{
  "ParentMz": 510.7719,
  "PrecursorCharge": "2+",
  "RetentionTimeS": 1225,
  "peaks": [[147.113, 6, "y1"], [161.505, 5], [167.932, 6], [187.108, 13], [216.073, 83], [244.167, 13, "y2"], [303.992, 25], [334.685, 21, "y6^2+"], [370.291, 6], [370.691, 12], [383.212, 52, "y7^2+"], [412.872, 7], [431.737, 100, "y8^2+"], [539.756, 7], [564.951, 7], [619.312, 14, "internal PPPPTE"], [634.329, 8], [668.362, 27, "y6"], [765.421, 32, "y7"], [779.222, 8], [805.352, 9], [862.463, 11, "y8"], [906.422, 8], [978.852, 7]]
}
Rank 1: SAPPPPTEPK
Reliability: secure
Mods: none; Molecular formula: C46H73N11O15; Error: +0.5 ppm; Share of listed intensity explained: 57%; Backbone bonds with an ion: 5 of 9; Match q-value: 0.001; Protein match: Gamma-aminobutyric acid receptor subunit alpha-1 (gabra1, A0A8M3ALU6); Residues: 403-412; Precursor neutral mass: 1019.529 Da; Residues whose order the peaks leave open: S1-A2, P5-E8

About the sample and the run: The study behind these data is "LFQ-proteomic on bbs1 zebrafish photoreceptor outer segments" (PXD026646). Sampled organism(s): Danio rerio. Cleaved with trypsin. The measurements used Q Exactive HF as the mass spectrometer and HCD for fragmentation.